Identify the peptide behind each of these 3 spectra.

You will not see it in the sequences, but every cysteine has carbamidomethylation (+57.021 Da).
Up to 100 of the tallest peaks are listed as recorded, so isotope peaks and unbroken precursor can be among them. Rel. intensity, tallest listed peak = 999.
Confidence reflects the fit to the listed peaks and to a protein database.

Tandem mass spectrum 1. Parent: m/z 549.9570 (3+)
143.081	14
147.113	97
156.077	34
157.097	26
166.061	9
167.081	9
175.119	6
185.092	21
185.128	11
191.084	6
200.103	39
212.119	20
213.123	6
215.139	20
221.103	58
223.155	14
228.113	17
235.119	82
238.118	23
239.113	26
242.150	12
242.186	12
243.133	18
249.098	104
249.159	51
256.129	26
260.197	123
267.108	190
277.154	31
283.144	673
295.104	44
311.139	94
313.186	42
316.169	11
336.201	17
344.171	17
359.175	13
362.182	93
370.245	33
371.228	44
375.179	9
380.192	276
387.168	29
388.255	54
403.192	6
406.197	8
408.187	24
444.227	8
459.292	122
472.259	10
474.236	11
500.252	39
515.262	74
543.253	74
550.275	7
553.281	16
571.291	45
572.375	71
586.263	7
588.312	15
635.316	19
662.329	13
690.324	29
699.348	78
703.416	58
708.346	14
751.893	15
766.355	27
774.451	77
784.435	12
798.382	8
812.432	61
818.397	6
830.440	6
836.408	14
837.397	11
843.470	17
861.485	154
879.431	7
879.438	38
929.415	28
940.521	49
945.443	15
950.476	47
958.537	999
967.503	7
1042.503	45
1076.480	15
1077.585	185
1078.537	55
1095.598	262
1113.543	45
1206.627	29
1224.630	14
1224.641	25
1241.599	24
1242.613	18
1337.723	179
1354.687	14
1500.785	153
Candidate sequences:
* FYLEHPSAMLAQLK (very high, 99%)
Explained intensity: 82% | Neutral mass: 1646.849 Da | Residues the ladder does not order: none
Annotation:
| m/z | ion |
|---|---|
| 147.11 | y1 |
| 157.10 | PS-CO internal |
| 167.08 | PS-H2O internal |
| 185.09 | PS internal |
| 185.13 | LA internal |
| 200.10 | AQ internal |
| 215.14 | LE-CO internal |
| 235.12 | HP internal |
| 238.12 | PSA-H2O internal |
| 239.11 | EH-CO internal |
| 242.15 | QL internal |
| 242.19 | y2-H2O |
| 243.13 | LE internal |
| 249.10 | EH-H2O internal |
| 249.16 | YL-CO internal |
| 256.13 | PSA internal |
| 260.20 | y2 |
| 267.11 | EH internal |
| 277.15 | YL internal |
| 283.14 | a2 |
| 311.14 | b2 |
| 313.19 | LAQ internal |
| 316.17 | AML internal |
| 362.18 | LEH-H2O internal |
| 370.25 | y3-H2O |
| 371.23 | y3-NH3 |
| 380.19 | LEH internal |
| 387.17 | PSAM internal |
| 388.26 | y3 |
| 406.20 | YLE internal |
| 444.23 | MLAQ internal |
| 459.29 | y4 |
| 500.25 | PSAML internal |
| 543.25 | YLEH internal |
| 571.29 | PSAMLA internal |
| 572.38 | y5 |
| 662.33 | a5 |
| 690.32 | b5 |
| 703.42 | y6 |
| 774.45 | y7 |
| 843.47 | y8-H2O |
| 861.49 | y8 |
| 940.52 | y9-H2O |
| 945.44 | b8 |
| 958.54 | y9 |
| 1076.48 | b9 |
| 1077.59 | y10-H2O |
| 1095.60 | y10 |
| 1206.63 | y11-H2O |
| 1224.64 | y11 |
| 1337.72 | y12 |
| 1500.79 | y13 |

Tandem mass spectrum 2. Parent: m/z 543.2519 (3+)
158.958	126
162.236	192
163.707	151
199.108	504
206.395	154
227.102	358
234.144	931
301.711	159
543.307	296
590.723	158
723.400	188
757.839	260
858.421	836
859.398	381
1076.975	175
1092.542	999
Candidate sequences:
* ICFDPDRFLDDSK (high, 90%)
Explained intensity: 37% | Neutral mass: 1626.734 Da | Residues the ladder does not order: C2-D4, P5-D11, S12-K13
Annotation:
| m/z | ion |
|---|---|
| 234.14 | y2 |
| 757.84 | y12++ |
| 1092.54 | y9 |

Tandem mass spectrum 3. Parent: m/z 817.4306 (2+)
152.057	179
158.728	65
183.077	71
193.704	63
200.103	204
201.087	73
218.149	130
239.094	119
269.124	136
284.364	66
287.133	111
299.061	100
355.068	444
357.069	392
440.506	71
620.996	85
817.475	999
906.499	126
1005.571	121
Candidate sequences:
* AQSVDQVNFSVGAIAK (high, 90%)
Explained intensity: 25% | Neutral mass: 1632.847 Da | Residues the ladder does not order: A1-Q2, V4-Q6, N8-I14, A15-K16
Annotation:
| m/z | ion |
|---|---|
| 183.08 | b2-NH3 |
| 200.10 | b2 |
| 218.15 | y2 |
| 269.12 | b3-H2O |
| 287.13 | b3 |
| 906.50 | y9 |
| 1005.57 | y10 |

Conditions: Sample from Caenorhabditis elegans. The peptides come from proteins digested with trypsin. Mass spectrometer used: Q Exactive. Peaks come from MaxQuant's processed lists, in which most multiply charged fragments are given as 1+.